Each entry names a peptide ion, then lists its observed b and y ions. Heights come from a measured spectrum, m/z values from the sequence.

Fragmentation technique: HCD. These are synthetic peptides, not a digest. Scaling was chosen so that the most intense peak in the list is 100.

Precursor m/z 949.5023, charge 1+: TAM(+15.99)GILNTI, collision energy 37
132.1019 4 y(1)
173.0921 19 b(2)
233.1496 12 y(2)
320.1275 33 b(3)
377.1489 100 b(4)
490.2330 23 b(5)
603.3171 2 b(6)

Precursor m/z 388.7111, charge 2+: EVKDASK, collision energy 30
147.1128 100 y(1)
234.1448 34 y(2)
305.1819 36 y(3)
420.2089 57 y(4)
548.3038 42 y(5)

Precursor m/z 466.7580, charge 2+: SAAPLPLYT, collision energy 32
120.0655 100 y(1)
159.0764 76 b(2)
230.1135 17 b(3)
283.1288 50 y(2)
327.1663 20 b(4)
440.2504 43 b(5)
493.2657 21 y(4)
537.3031 14 b(6)
650.3872 11 b(7)

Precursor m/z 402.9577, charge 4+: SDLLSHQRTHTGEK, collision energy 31
147.1128 21 y(1)
203.0663 23 b(2)
276.1554 3 y(2)
286.1454 1 y(5)(2+)
316.1503 3 b(3)
333.1768 12 y(3)
365.1881 19 y(9)(3+)
394.1988 32 y(10)(3+)
414.7198 3 y(7)(2+)
426.2180 6 b(11)(3+)
431.8935 28 y(11)(3+)
434.2245 14 y(4)
469.5881 15 y(12)(3+)
478.7491 18 y(8)(2+)
488.2393 2 b(13)(3+)
507.9305 6 y(13)(3+)
516.2664 1 b(5)
547.2785 29 y(9)(2+)
571.2834 4 y(5)
590.7945 100 y(10)(2+)
638.8233 12 b(11)(2+)
647.3365 52 y(11)(2+)
653.3253 1 b(6)
672.3311 3 y(6)
956.4908 4 y(8)

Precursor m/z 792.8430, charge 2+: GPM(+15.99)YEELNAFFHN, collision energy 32
133.0608 2 y(1)
155.0815 19 b(2)
270.1197 100 y(2)
302.1169 47 b(3)
417.1881 49 y(3)
465.1802 10 b(4)
564.2565 29 y(4)
594.2228 8 b(5)
635.2936 28 y(5)
723.2654 4 b(6)
749.3365 32 y(6)
764.3323 4 y(12)(2+)
836.3495 3 b(7)
862.4206 27 y(7)
950.3924 3 b(8)
991.4632 31 y(8)
1021.4295 2 b(9)
1120.5059 33 y(9)
1283.5691 40 y(10)
1430.6045 7 y(11)

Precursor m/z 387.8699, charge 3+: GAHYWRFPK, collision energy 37
129.0659 31 b(2)
147.1128 66 y(1)
244.1656 66 y(2)
266.1248 97 b(3)
367.2108 6 y(5)(2+)
386.1879 100 b(6)(2+)
391.2340 21 y(3)
429.1881 25 b(4)
448.7425 12 y(6)(2+)
459.7221 3 b(7)(2+)
517.2720 5 y(7)(2+)
547.3351 53 y(4)
615.2674 9 b(5)
733.4144 79 y(5)
771.3685 9 b(6)
896.4777 45 y(6)

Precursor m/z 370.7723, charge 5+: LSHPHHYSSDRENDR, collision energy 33
175.1190 95 y(1)
338.1823 10 b(3)
345.1699 35 y(5)(2+)
402.6834 9 y(6)(2+)
404.1888 13 y(3)
426.8535 34 y(10)(3+)
446.1994 27 y(7)(2+)
472.5397 36 y(11)(3+)
489.7154 76 y(8)(2+)
533.2314 20 y(4)
571.2471 98 y(9)(2+)
639.7766 100 y(10)(2+)

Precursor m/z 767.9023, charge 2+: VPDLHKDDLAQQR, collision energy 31
175.1190 7 y(1)
312.1554 14 b(3)
425.2395 5 b(4)
502.2732 4 y(4)
555.7861 52 y(9)(2+)
562.2984 20 b(5)
612.3282 42 y(10)(2+)
615.3573 32 y(5)
669.8417 29 y(11)(2+)
690.3933 13 b(6)
718.3680 100 y(12)(2+)
730.3842 27 y(6)
845.4112 55 y(7)
920.4472 7 b(8)
973.5061 67 y(8)
1110.5651 37 y(9)
1338.6760 12 y(11)

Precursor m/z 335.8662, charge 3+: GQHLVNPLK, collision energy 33
147.1128 73 y(1)
179.1284 32 y(3)(2+)
186.0873 4 b(2)
260.1969 60 y(2)
323.1462 100 b(3)
357.2496 65 y(3)
436.2303 51 b(4)
471.2926 10 y(4)
535.2987 25 b(5)
570.3610 2 y(5)

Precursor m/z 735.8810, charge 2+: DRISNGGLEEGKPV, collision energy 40
118.0863 1 y(1)
215.1390 100 y(2)
272.1353 6 b(2)
343.2340 1 y(3)
350.6723 1 b(7)(2+)
385.2194 2 b(3)
386.2160 1 y(7)(2+)
472.2514 2 b(4)
586.2944 4 b(5)
628.8151 1 b(12)(2+)
643.3158 2 b(6)
677.3415 4 b(13)(2+)
700.3373 14 b(7)
813.4213 9 b(8)
828.4462 1 y(8)
942.4639 19 b(9)
1071.5065 11 b(10)
1128.5280 11 b(11)
1256.6229 11 b(12)